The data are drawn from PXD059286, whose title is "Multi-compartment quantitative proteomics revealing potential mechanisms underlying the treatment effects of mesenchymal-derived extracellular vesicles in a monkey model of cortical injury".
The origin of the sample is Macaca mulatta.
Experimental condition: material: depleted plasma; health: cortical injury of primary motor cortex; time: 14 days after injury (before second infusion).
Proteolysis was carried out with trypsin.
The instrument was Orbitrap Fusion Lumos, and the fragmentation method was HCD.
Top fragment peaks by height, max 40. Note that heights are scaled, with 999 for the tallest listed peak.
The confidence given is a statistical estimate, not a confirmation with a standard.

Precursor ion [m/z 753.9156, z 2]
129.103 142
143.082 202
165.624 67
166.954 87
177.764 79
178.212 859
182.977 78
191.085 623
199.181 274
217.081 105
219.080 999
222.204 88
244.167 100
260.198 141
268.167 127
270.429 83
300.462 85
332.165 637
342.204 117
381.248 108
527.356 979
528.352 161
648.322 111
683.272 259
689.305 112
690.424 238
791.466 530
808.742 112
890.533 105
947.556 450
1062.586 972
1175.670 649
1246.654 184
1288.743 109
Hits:
- SMIIDGVTYPGIIK: secure, 99%
Modifications: none
Matched intensity: 69%
Bonds covered: 9 of 13
Precursor neutral mass: 1505.817 Da
Specificity: one end was not made by the enzyme
Peak annotations: 219.080 -> b2, 527.356 -> y5, 1062.586 -> y10, 1175.670 -> y11, 332.165 -> b3, 191.085 -> a2, 791.466 -> y7, 947.556 -> y9, 690.424 -> y6, 129.103 -> y1-18, 260.198 -> y2, 268.167 -> int PGI, 342.204 -> int IID, 1288.743 -> y12, 381.248 -> int PGII, 890.533 -> y8